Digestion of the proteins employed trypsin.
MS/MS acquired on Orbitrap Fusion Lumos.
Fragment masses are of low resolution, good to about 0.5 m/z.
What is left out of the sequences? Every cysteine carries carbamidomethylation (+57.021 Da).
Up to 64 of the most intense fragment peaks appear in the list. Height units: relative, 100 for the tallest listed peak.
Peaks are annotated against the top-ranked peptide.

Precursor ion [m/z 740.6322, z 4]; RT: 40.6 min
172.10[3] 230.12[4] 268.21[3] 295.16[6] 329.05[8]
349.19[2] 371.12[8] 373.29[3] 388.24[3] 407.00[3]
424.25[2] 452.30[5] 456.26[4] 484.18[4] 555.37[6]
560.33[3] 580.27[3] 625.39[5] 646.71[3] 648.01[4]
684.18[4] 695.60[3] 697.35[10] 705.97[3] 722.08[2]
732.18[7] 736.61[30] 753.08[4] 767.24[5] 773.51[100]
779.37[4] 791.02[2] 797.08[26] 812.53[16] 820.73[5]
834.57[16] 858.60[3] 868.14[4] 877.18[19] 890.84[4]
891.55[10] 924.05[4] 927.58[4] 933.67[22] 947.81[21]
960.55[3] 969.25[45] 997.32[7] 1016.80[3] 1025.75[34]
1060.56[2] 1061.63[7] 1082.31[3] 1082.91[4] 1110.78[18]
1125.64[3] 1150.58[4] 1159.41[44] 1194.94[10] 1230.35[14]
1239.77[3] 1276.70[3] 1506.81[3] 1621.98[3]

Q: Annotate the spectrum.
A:
560.33,y5
697.35,y6 +H
349.19,y6(2+)
927.58,y8 +DD
705.97,y12(2+)
877.18,y15(2+) +ENV
933.67,y16(2+) +L
969.25,y17(2+) +A
1025.75,y18(2+) +L
1082.31,y19(2+) +L
1110.78,y20(2+) +G
1159.41,y21(2+) +P
773.51,y21(3+)
1194.94,y22(2+) +A
797.08,y22(3+)
1230.35,y23(2+) +A
388.24,b4
371.12,b4-NH3
484.18,b5-NH3
625.39,b7-H2O
779.37,b9-H2O
172.10,a2
812.53,y14(2+) or y7

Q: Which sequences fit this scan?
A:
* QAGMIAAPGLLALENVDRLVDDHANAER 99%

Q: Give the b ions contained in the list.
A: b4.